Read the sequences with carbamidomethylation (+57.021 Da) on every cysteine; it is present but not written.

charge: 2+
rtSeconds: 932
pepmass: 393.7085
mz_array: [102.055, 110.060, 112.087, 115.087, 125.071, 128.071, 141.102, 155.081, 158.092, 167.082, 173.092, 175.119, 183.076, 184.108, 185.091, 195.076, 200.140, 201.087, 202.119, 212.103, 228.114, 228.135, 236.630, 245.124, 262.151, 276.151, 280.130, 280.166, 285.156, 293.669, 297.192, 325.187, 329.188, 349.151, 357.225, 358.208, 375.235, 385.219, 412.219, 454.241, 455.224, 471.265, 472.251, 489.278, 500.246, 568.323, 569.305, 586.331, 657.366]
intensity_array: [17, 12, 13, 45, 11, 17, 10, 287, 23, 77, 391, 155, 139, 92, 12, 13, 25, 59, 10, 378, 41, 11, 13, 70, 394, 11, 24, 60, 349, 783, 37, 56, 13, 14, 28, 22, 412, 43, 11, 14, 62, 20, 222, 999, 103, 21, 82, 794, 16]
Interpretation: EAPNISR
Estimated confidence: confident, 99%
Also possible: nothing close
PTMs: none | Chemical formula: C32H55N11O12 | Precursor error: -0.9 ppm | Matched intensity: 86% | Observed mass: 785.402 Da
Peaks accounted for: 102.055 [a1] | 112.087 [immonium R-NH3] | 158.092 [y1-NH3] | 173.092 [a2] | 175.119 [y1] | 183.076 [b2-H2O] | 184.108 [int PN-CO] | 200.140 [int NI-CO] | 201.087 [b2] | 212.103 [int PN] | 228.135 [int NI] | 236.630 [y4-NH3++] | 245.124 [y2-NH3] | 262.151 [y2] | 280.130 [b3-H2O] | 285.156 [y5-NH3++] | 293.669 [y5++] | 325.187 [int PNI] | 329.188 [y6++] | 357.225 [y3-H2O] | 358.208 [y3-NH3] | 375.235 [y3] | 412.219 [int PNIS] | 471.265 [y4-H2O] | 472.251 [y4-NH3] | 489.278 [y4] | 568.323 [y5-H2O] | 569.305 [y5-NH3] | 586.331 [y5] | 657.366 [y6]

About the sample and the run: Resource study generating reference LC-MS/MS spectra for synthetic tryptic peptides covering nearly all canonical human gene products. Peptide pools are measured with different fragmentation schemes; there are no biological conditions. Experimental condition: run type: standard. Fragmentation: HCD. No biological sample was used; the peptides were synthesised.